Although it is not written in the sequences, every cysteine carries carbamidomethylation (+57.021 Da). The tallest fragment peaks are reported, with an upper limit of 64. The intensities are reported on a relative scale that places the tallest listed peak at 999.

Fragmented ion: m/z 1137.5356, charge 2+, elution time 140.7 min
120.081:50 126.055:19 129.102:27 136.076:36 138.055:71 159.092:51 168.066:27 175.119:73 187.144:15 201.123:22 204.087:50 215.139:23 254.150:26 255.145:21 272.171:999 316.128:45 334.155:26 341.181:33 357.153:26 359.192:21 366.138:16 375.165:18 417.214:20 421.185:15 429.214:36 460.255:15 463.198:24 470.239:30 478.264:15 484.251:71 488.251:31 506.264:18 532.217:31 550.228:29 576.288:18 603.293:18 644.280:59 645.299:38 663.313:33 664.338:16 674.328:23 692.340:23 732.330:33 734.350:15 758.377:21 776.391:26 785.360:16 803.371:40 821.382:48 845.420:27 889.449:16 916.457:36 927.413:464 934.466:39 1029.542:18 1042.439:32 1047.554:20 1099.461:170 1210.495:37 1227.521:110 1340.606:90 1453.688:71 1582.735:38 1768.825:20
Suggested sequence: ASLSFWELLQGDPWCPDPR, probability 0.99
Calculated monoisotopic mass: 2273.0575 Da
Error: -0.4 ppm
Explained intensity: 81%
Bonds covered: 13 of 18
Fragment ions:
120.081 50 imm. F
126.055 19 unassigned
129.102 27 unassigned
136.076 36 unassigned
138.055 71 unassigned
159.092 51 imm. W
168.066 27 unassigned
175.119 73 y1
187.144 15 unassigned
201.123 22 SL internal
204.087 50 unassigned
215.139 23 unassigned
254.150 26 b3-H2O
255.145 21 y2-NH3
272.171 999 y2
316.128 45 WE internal
334.155 26 FW internal
341.181 33 b4-H2O
357.153 26 unassigned
359.192 21 b4
366.138 16 unassigned
375.165 18 unassigned
417.214 20 unassigned
421.185 15 SFW internal
429.214 36 WEL internal
460.255 15 unassigned
463.198 24 FWE internal
470.239 30 unassigned
478.264 15 a5
484.251 71 y4
488.251 31 b5-H2O
506.264 18 b5
532.217 31 unassigned
550.228 29 SFWE internal
576.288 18 unassigned
603.293 18 unassigned
644.280 59 y5
645.299 38 unassigned
663.313 33 unassigned
664.338 16 unassigned
674.328 23 b6-H2O
692.340 23 b6
732.330 33 unassigned
734.350 15 unassigned
758.377 21 unassigned
776.391 26 unassigned
785.360 16 unassigned
803.371 40 b7-H2O
821.382 48 b7
845.420 27 unassigned
889.449 16 unassigned
916.457 36 b8-H2O
927.413 464 y7
934.466 39 b8
1029.542 18 b9-H2O
1042.439 32 y8
1047.554 20 b9
1099.461 170 y9
1210.495 37 y10-NH3
1227.521 110 y10
1340.606 90 y11
1453.688 71 y12
1582.735 38 y13
1768.825 20 y14

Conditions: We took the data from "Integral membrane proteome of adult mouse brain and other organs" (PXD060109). Species of origin: Mus musculus. Conditions of this sample: genotype: wild type; material: lung; extract: integral membrane fraction (carbonate-extracted); time: adult. Enzymatic digestion was performed using trypsin.